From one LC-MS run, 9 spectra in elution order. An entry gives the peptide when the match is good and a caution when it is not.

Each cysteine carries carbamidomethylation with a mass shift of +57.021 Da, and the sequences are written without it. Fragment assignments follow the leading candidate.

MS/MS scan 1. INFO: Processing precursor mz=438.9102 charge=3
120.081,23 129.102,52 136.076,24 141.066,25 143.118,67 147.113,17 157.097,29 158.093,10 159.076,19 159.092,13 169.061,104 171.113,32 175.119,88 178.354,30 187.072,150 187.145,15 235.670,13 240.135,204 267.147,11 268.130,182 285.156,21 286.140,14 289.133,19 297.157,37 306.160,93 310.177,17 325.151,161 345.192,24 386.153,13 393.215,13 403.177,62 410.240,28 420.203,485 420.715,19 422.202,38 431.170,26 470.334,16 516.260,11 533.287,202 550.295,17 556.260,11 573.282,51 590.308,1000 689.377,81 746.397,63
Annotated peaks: 147.113 is y1, 187.145 is y3++, 470.334 is y4, 235.670 is y4++, 129.102 is y1-H2O
First choice: KTLEEEDPIIK
Probability: 90%
Modified residues: none
Explained intensity: 3%
Bond coverage: 3 of 10
Further peaks fit a co-eluting peptide: EGVGLNMR, charge 2, m/z 438.22; its peaks: 175.119 is y1, 187.072 is b2, 286.140 is b3, 306.160 is y2, 420.203 is y3, 533.287 is y4, 590.308 is y5, 689.377 is y6, 746.397 is y7

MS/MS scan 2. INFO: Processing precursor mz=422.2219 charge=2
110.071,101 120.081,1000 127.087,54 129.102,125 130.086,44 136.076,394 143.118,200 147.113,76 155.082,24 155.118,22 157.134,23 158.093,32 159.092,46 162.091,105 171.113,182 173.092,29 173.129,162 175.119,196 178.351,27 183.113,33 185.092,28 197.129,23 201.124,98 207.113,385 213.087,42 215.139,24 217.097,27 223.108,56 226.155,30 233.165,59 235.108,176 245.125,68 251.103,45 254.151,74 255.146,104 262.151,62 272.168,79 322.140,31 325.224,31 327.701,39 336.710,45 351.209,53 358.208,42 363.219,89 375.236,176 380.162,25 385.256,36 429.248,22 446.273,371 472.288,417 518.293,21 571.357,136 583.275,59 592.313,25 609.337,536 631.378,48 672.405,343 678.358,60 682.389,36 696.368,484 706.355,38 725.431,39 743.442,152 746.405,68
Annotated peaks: 175.119 is y1, 262.151 is y2, 375.236 is y3, 446.273 is y4, 609.337 is y5, 696.368 is y6, 235.108 is b2, 158.093 is y1-NH3, 245.125 is y2-NH3, 358.208 is y3-NH3, 429.248 is y4-NH3, 592.313 is y5-NH3, 678.358 is y6-H2O, 217.097 is b2-H2O, 380.162 is b3-H2O, 207.113 is a2, 173.129 is int LS-CO, 183.113 is int LS-H2O, 201.124 is int LS, 223.108 is int SY-CO, 251.103 is int SY, 322.140 is int SYA, 120.081 is imm. F, 136.076 is imm. Y
First choice: FSYALSR
Probability: 99%
Modified residues: none
Explained intensity: 59%
Bond coverage: 6 of 6
Protein match: At5g52960 (MNB8.2, Q9LVV6)
Position in protein: 153-159

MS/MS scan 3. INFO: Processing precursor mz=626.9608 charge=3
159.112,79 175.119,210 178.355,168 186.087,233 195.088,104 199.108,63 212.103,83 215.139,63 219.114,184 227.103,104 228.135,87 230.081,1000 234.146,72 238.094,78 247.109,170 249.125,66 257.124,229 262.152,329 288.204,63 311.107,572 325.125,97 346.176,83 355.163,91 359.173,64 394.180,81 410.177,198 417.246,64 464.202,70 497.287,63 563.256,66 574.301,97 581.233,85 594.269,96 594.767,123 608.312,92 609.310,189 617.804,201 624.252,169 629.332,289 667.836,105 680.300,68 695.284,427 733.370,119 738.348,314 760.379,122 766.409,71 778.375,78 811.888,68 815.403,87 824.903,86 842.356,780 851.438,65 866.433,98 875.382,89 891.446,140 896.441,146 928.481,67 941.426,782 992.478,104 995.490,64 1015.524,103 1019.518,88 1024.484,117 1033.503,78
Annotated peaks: 175.119 is y1, 891.446 is y7, 738.348 is y12++, 811.888 is y13++, 186.087 is b2, 257.124 is b3, 842.356 is b8-H2O
First choice: ANAFPEETQWSEGEKR
Probability: 90%
Modified residues: none
Explained intensity: 19%
Bond coverage: 5 of 15

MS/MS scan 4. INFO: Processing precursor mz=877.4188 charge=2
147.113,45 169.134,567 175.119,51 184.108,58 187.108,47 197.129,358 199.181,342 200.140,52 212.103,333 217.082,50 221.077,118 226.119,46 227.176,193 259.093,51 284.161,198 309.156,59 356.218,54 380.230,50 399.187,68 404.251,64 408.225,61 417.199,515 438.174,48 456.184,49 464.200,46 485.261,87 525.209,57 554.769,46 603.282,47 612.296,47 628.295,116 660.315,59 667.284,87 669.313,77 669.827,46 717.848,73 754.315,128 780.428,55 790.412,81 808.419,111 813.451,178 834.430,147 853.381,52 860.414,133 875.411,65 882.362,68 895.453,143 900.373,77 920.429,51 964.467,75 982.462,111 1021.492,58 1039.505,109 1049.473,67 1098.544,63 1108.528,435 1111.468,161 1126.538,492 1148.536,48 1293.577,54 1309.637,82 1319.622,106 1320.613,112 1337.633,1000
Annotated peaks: 221.077 is y2, 417.199 is y4, 628.295 is y6, 227.176 is b2, 356.218 is b3, 485.261 is b4, 808.419 is b7, 895.453 is b8, 1039.505 is b10, 1126.538 is b11, 612.296 is b12++, 1337.633 is b13, 717.848 is b14++, 399.187 is y4-H2O, 790.412 is b7-H2O, 964.467 is b9-H2O, 1021.492 is b10-H2O, 1108.528 is b11-H2O, 554.769 is b11-H2O++, 1319.622 is b13-H2O, 1320.613 is b13-NH3, 660.315 is b13-H2O++, 199.181 is a2, 780.428 is a7, 1098.544 is a11, 1309.637 is a13, 169.134 is int PV-CO, 184.108 is int PN-CO, 187.108 is int VS, 197.129 is int PV, 212.103 is int PN, 259.093 is int EE, 284.161 is int PVS, 309.156 is int PNP, 408.225 is int PNPV
First choice: LIEEVSHSSGSPNPVSD
Probability: 99%
Modified residues: none
Explained intensity: 75%
Bond coverage: 11 of 16

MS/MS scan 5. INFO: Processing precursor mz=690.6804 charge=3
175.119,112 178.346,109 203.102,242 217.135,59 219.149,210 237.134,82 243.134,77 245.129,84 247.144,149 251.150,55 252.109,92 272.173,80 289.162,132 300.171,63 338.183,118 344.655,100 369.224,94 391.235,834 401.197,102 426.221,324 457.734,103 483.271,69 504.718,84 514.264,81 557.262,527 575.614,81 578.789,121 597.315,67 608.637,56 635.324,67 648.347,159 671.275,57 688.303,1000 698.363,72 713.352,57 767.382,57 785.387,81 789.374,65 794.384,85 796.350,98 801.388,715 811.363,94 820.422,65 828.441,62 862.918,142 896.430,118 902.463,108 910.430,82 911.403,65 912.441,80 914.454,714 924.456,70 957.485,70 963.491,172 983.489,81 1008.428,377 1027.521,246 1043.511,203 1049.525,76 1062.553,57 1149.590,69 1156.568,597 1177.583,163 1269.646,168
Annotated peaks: 175.119 is y1, 289.162 is y2, 426.221 is y3, 557.262 is y4, 688.303 is y5, 344.655 is y5++, 801.388 is y6, 401.197 is y6++, 457.734 is y7++, 1043.511 is y8, 794.384 is y13++, 862.918 is y14++, 575.614 is y14+++, 912.441 is y15++, 608.637 is y15+++, 247.144 is b2, 483.271 is b4, 597.315 is b5, 698.363 is b6, 785.387 is b7, 1027.521 is b9, 514.264 is b9++, 1156.568 is b10, 578.789 is b10++, 1269.646 is b11, 635.324 is b11++, 671.275 is y5-NH3, 767.382 is b7-H2O, 896.430 is b8-H2O, 219.149 is a2, 237.134 is int VH, 243.134 is int EL, 252.109 is int HN
First choice: FVVHNTSELELLMMHNR
Probability: 99%
Modified residues: none
Explained intensity: 58%
Bond coverage: 14 of 16
Protein match: Large ribosomal subunit protein eL32z (RPL32A, P49211)
Position in protein: 75-91
Further peaks fit a co-eluting peptide: HLPVSNISDVPDLDDDYR, charge 3, m/z 690.67; its peaks: 251.150 is b2, 338.183 is y2, 648.347 is b6, 796.350 is y6, 963.491 is b9, 1008.428 is y8, 1062.553 is b10

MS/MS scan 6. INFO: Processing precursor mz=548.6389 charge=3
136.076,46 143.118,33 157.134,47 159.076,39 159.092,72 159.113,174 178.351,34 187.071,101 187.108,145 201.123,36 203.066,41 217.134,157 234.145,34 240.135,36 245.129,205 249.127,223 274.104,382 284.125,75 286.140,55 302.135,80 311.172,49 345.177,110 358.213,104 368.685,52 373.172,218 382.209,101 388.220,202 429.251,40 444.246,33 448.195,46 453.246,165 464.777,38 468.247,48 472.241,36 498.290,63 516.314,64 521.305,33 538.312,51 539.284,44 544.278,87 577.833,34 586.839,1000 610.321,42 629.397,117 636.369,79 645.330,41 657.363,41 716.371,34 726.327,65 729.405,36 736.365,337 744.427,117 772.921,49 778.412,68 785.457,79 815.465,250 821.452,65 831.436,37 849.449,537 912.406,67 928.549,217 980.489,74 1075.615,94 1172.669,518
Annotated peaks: 388.220 is y4, 516.314 is y5, 629.397 is y6, 744.427 is y7, 815.465 is y8, 928.549 is y9, 464.777 is y9++, 1075.615 is y10, 538.312 is y10++, 1172.669 is y11, 586.839 is y11++, 636.369 is y12++, 729.405 is y14++, 772.921 is y15++, 187.108 is b2, 302.135 is b3, 373.172 is b4, 472.241 is b5, 577.833 is y11-H2O++, 284.125 is b3-H2O, 159.113 is a2, 345.177 is a4, 444.246 is a5, 159.076 is int DA-CO, 187.071 is int DA, 203.066 is int SD, 217.134 is int PF-CO, 245.129 is int PF, 274.104 is int SDA, 286.140 is int DAV, 358.213 is int PFL, 429.251 is int PFLA, 544.278 is int PFLAD, 657.363 is int PFLADL
First choice: VSDAVPFLADLKPSGK
Probability: 99%
Modified residues: none
Explained intensity: 66%
Bond coverage: 12 of 15
Further peaks fit a co-eluting peptide: APAAAAPEGLMV, charge 2, m/z 549.29; its peaks: 240.135 is b3, 249.127 is y2, 311.172 is b4, 382.209 is b5, 453.246 is b6, 645.330 is y6, 716.371 is y7, 736.365 is b9, 849.449 is b10, 980.489 is b11

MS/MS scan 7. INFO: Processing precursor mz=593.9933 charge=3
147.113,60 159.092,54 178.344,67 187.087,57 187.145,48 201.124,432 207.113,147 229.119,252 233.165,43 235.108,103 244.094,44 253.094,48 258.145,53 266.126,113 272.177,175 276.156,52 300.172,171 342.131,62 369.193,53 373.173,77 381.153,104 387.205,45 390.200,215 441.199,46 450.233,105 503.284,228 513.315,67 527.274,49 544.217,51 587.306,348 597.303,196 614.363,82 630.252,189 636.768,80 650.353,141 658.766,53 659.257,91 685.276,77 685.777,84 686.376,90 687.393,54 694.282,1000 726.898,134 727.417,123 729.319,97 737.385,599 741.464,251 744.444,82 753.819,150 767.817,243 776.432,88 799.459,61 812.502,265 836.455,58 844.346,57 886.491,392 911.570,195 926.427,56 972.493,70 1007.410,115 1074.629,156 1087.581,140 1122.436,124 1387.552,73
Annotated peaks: 741.464 is y6, 812.502 is y7, 911.570 is y8, 1074.629 is y9, 726.898 is y13++, 776.432 is y14++, 229.119 is b2, 201.124 is a2
First choice: DLVGSAYYVAPEVLKR
Probability: 75%
Competing matches: DIVGSAYYVAPEVLKR 15%
I/L variants: identical fragment masses.
Further peaks fit a co-eluting peptide: AGHDYDGGRDLDDFVSFINEK, charge 4, m/z 593.27; its peaks: 147.113 is y1, 266.126 is b3, 276.156 is y2, 381.153 is b4, 390.200 is y3, 503.284 is y4, 544.217 is b5, 650.353 is y5, 737.385 is y6, 836.455 is y7, 1387.552 is b13

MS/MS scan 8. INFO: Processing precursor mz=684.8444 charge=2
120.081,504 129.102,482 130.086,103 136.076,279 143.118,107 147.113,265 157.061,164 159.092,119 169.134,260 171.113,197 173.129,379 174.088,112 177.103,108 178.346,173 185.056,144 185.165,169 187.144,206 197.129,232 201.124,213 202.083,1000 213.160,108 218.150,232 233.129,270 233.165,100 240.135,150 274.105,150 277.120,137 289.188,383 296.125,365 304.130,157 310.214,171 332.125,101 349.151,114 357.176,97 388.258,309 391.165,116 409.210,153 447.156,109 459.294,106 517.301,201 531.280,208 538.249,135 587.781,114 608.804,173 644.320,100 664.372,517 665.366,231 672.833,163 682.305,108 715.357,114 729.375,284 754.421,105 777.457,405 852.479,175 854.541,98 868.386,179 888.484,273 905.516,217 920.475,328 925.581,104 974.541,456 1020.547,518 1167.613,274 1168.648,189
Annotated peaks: 147.113 is y1, 218.150 is y2, 289.188 is y3, 388.258 is y4, 517.301 is y5, 664.372 is y6, 777.457 is y7, 905.516 is y8, 1020.547 is y9, 1167.613 is y10, 202.083 is b2, 349.151 is b3, 129.102 is y1-H2O, 130.086 is y1-NH3, 201.124 is y2-NH3, 888.484 is y8-NH3, 185.056 is b2-NH3, 332.125 is b3-NH3, 447.156 is b4-NH3, 174.088 is a2, 143.118 is int VA-CO, 171.113 is int VA, 277.120 is int FE, 357.176 is int DQL, 391.165 is int FDQ, 120.081 is imm. F
First choice: SNFDQLFEVAAK
Probability: 99%
Modified residues: none
Explained intensity: 50%
Bond coverage: 10 of 11
Protein match: Prefoldin subunit 5 (PFD5, P57742)
Position in protein: 115-126

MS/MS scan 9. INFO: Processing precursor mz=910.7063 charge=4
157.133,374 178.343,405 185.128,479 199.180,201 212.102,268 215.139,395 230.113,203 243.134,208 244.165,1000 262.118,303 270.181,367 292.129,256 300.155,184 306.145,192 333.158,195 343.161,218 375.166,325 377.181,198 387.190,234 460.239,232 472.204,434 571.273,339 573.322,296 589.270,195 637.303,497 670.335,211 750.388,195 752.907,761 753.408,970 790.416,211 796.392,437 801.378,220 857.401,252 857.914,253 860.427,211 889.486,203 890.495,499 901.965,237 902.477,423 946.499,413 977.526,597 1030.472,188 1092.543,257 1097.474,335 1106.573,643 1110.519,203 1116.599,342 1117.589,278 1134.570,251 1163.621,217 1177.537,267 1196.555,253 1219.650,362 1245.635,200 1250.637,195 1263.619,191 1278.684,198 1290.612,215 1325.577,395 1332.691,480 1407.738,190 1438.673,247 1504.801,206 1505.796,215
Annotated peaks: 244.165 is y2, 460.239 is y4, 573.322 is y5, 890.495 is y8, 977.526 is y9, 1106.573 is y10, 1219.650 is y11, 1504.801 is y14, 752.907 is y14++, 185.128 is b2, 387.190 is b4, 857.401 is b16++, 157.133 is a2, 292.129 is int SGF, 753.408 is y14++ isotope, 1505.796 is y14 isotope
First choice: IASDPEDESVKETAQLMYQTALIESGFILTDPK
Probability: 45%
Competing matches: IASDPEDESVKETAQLMYQTALIESGFLLTDPK 45%
I/L variants: identical fragment masses.

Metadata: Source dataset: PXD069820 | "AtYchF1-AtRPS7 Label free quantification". organism=Arabidopsis thaliana. Total protein from 11-day-old whole seedlings, chloroform-methanol precipitation, urea lysis, DTT/iodoacetamide, overnight tryptic digestion, C18 desalting; label-free LC-MS/MS on an Orbitrap Fusion Lumos. Recorded for this sample: material: whole seedlings; time: 11 days old. Peptides were generated by digestion with trypsin. Instrument and fragmentation method: Orbitrap Fusion Lumos, HCD.